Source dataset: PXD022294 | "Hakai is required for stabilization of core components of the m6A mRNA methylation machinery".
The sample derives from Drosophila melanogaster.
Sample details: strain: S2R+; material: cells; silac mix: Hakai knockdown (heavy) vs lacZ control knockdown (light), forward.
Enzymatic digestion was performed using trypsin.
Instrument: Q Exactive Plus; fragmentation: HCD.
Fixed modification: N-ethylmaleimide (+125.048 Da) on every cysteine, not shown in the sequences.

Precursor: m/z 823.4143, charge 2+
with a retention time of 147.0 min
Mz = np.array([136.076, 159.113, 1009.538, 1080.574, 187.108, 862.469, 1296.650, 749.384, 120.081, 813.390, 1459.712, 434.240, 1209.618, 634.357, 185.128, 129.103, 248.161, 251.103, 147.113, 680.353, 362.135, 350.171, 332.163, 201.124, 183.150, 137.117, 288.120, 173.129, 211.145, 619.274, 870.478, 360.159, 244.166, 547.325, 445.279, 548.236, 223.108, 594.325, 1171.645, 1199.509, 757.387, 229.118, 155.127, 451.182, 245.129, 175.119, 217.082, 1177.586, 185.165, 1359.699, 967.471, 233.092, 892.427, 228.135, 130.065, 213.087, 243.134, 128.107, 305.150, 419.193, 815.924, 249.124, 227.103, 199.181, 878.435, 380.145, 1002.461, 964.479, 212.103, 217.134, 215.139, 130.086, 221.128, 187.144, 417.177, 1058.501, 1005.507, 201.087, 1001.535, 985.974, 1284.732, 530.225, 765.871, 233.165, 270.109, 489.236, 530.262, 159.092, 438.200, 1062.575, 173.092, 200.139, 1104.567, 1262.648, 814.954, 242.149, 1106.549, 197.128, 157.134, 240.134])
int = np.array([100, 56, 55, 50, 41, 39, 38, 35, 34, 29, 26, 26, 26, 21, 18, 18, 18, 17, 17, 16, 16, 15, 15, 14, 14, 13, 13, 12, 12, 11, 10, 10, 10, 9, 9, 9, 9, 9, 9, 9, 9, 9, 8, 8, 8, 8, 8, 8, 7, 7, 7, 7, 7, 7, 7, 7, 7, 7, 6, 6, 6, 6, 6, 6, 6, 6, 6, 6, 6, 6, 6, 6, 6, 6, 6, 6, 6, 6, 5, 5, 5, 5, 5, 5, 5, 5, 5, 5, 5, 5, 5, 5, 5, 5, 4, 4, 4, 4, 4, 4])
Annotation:
mz,ion
147.113,y1+ +K
248.161,y2+ +T
434.240,y3+ +W
547.325,y4+ +L
634.357,y5+ +S
749.384,y6+ +D
862.469,y7+ +L
1009.538,y8+ +F
1080.574,y9+ +A
1209.618,y10+ +E
1296.650,y11+ +S
1459.712,y12+ +Y
187.108,b2+ +SV
350.171,b3+ +Y
129.103,y1-H2O+
130.086,y1-NH3+
332.163,b3-H2O+
419.193,b4-H2O+
548.236,b5-H2O+
619.274,b6-H2O+
159.113,a2+
173.092,int. EA-CO
173.129,int. SL-CO
201.087,int. EA
201.124,int. SL
217.082,int. SE
223.108,int. YS-CO
229.118,int. LD
233.092,int. YS-H2O
251.103,int. YS
270.109,int. SEA-H2O
288.120,int. SEA
362.135,int. YSE-H2O
380.145,int. YSE
451.182,int. YSEA
120.081,imm(F)
136.076,imm(Y)
159.092,imm(W)
Best hit: SVYSEAFLDSLWTK
Estimated confidence: 0.99
Monoisotopic mass: 1644.8035 Da; Intensity explained: 64%; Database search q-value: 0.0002